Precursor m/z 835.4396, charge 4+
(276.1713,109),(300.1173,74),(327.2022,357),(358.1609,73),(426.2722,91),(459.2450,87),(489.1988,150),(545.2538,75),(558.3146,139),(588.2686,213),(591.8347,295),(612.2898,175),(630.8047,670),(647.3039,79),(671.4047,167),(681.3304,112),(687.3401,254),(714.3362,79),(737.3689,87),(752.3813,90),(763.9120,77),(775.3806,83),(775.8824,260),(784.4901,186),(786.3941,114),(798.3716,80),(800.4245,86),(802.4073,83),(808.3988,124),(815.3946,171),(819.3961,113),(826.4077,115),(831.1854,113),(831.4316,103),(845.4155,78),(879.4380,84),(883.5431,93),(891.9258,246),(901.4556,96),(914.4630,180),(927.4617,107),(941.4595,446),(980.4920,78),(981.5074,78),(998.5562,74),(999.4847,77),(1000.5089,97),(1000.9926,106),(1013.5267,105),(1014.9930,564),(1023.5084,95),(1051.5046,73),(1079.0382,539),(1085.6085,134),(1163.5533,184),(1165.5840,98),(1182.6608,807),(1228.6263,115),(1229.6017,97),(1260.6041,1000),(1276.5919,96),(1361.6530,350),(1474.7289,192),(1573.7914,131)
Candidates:
  ASEPAGGPRREDIVDTMVFKPSDVLLVHFR 90%
Modified residues: none | Formula: C148H236N42O44S | Bonds covered: 13 of 29 | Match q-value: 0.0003 | Protein match: Ataxin-2-like protein (Atxn2l, Q7TQH0) | Protein positions: 165-194
Peak annotations: 276.1713 = int FK | 300.1173 = int PSD | 358.1609 = int EDI | 459.2450 = y3 | 558.3146 = y4 | 591.8347 = y10(2+) | 612.2898 = b12(2+) | 671.4047 = y5 | 775.8824 = b15(2+) | 784.4901 = y6 | 819.3961 = b23(3+) | 826.4077 = b16(2+) | 831.1854 = prec-17(4+) | 831.4316 = prec-17(4+) 13C | 883.5431 = y7 | 891.9258 = b17(2+) | 941.4595 = b18(2+) | 1014.9930 = b19(2+) | 1079.0382 = b20(2+) | 1085.6085 = y9 | 1182.6608 = y10 | 1573.7914 = b29-18(2+)

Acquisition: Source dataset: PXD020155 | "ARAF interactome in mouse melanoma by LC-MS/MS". Taxonomy: Mus musculus. Experimental condition: strain: NRAS-mutated mouse melanoma cells; material: cultured melanoma cells; medium: HAM F-12 with 10% fetal bovine serum; extract: anti-ARAF immunoprecipitation, on-bead tryptic digest. Digestion enzyme: trypsin. Acquired on Q Exactive HF-X with HCD.